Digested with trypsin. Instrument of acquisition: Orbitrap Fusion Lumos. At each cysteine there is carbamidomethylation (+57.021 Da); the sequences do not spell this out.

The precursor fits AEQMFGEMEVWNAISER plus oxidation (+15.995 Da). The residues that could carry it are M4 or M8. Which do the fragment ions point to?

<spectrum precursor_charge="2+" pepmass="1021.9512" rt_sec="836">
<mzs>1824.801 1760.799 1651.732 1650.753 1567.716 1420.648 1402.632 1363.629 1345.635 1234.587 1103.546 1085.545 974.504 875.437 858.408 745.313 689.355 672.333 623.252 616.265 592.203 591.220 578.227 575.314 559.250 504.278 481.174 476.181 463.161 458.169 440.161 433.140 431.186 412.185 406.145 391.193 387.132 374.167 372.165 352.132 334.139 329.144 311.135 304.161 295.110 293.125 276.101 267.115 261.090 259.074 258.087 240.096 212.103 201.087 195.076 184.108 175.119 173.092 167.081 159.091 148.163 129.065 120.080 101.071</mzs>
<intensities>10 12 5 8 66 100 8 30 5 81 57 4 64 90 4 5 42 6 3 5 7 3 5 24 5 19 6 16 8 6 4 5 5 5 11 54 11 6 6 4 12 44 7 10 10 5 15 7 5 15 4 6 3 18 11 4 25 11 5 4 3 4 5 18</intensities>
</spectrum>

Judged by y10 at 1234.587, y12 at 1420.648 and y13 at 1567.716, the fit is to M4 and not to M8. The site is M4, that is, AEQM(+15.99)FGEMEVWNAISER.

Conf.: almost certain, 99%
Peaks accounted for: 175.119 -> y1, 304.161 -> y2, 391.193 -> y3, 504.278 -> y4, 575.314 -> y5, 689.355 -> y6, 875.437 -> y7, 974.504 -> y8, 1103.546 -> y9, 1234.587 -> y10, 1363.629 -> y11, 1420.648 -> y12, 1567.716 -> y13, 201.087 -> b2, 329.144 -> b3, 476.181 -> b4, 623.252 -> b5, 374.167 -> y3-NH3, 672.333 -> y6-NH3, 858.408 -> y7-NH3, 1085.545 -> y9-H2O, 1402.632 -> y12-H2O, 1650.753 -> y14-CH4SO, 1824.801 -> y15-H2O, 311.135 -> b3-H2O, 412.185 -> b4-CH4SO, 458.169 -> b4-H2O, 559.250 -> b5-CH4SO, 745.313 -> b7-CH4SO, 173.092 -> a2, 261.090 -> internal-EM, 267.115 -> internal-M(+15.99)F-CO, 276.101 -> internal-QM(+15.99), 295.110 -> internal-M(+15.99)F, 334.139 -> internal-FGE, 352.132 -> internal-M(+15.99)FG, 372.165 -> internal-WNA, 481.174 -> internal-M(+15.99)FGE, 101.071 -> immonium Q, 120.080 -> immonium F, 159.091 -> immonium W